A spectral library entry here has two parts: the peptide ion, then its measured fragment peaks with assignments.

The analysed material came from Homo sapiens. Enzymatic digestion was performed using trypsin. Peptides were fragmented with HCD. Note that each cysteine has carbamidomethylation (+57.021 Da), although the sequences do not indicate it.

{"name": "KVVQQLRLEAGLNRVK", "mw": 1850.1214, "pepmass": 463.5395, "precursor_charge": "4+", "m_z": [120.0817,129.1029,130.0871,136.0765,147.1136,159.0925,171.1498,175.1201,183.1501,187.1087,187.1449,197.1291,211.1448,215.1396,228.1351,241.0694,245.0787,331.2085,359.0304,360.0302,361.0256,430.0911,431.0894,448.1429,459.2833,459.5341,460.2538,477.2354,502.8081,502.9690,503.3056,503.6332,516.3253,530.3162,530.6506,536.3267,541.9958,542.3293,547.8397,569.3470,574.2474,575.0183,575.2774,580.8456,587.2579,603.3566,611.8740,634.8951,636.3506,642.3884,645.3298,648.3110,686.3240,686.4284,690.4045,691.3691,698.9241,704.3248,713.4210,754.4504,754.9418,762.9561,804.4508,812.4844], "y": [22,100,17,23,21,13,22,20,22,14,29,14,12,14,16,15,15,14,23,29,23,31,38,17,83,81,18,13,11,15,27,11,34,12,14,14,37,45,16,11,11,26,34,25,11,13,24,15,24,11,25,13,13,13,17,11,63,18,16,32,16,66,14,13], "ann": ["","y1-H2O","y1-NH3","","y1","","","","","","","","b2-NH3","","","","","","","","","","","","prec-NH3(4+)","prec-NH3(4+) iso1","","","","","","","y4","","","","y14(3+)","y14(3+) iso1","b9(2+)","y10-H2O(2+)","","y15(3+)","","","","b11-NH3(2+)","b11(2+)","y11(2+)","","","","","","y6","y12-NH3(2+)","","y12(2+)","","","y13-NH3(2+)","","y13(2+)","","y14(2+)"]}
ID confidence: very high, 99%

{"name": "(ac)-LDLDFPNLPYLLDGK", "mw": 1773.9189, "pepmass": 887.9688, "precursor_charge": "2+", "m_z": [120.0804,128.1068,129.1021,136.0759,147.1128,175.1188,192.2529,201.1232,204.1338,206.5161,212.1027,225.1241,228.1343,229.1178,232.8086,243.1337,251.1744,253.1180,255.1453,261.1236,271.1283,272.1717,319.1611,320.1967,325.1868,344.1455,374.2072,384.2126,432.2439,435.2348,436.5068,481.2319,499.2389,545.3288,552.6989,602.3160,631.5386,698.3873,705.3345,708.3928,755.3040,787.4317,805.4427,811.4680,845.4622,869.4744,874.9471,898.8004,918.5272,926.5017,947.0624,1024.4091,1037.5574,1129.6219,1145.4502,1150.7861,1293.1298,1294.0068,1381.4907,1442.7798,1528.5680,1540.6914,1750.1246,1774.9818], "y": [35,51,15,13,8,28,9,8,17,8,35,13,8,21,10,18,8,31,11,15,100,20,22,9,39,12,21,16,14,12,8,13,79,22,8,28,12,19,8,12,8,8,88,8,8,30,8,8,15,12,8,8,13,57,8,10,8,9,11,11,11,14,8,8], "ann": ["immonium F","a1","y1-H2O","immonium Y","y1","","","DL-CO internal","y2","","PN internal","","NL internal","DL internal","","a2","","b2-H2O","","PY internal","b2","","y3","","PNL internal","DLD internal","LPY internal","b3","y4","","","b4-H2O","b4","y5","","PYLLD internal","","PNLPYL internal","","y6","","y7-H2O","y7","","","","","","y8","","","","","y10","","","","","","","","","",""]}
ID confidence: very high, 99%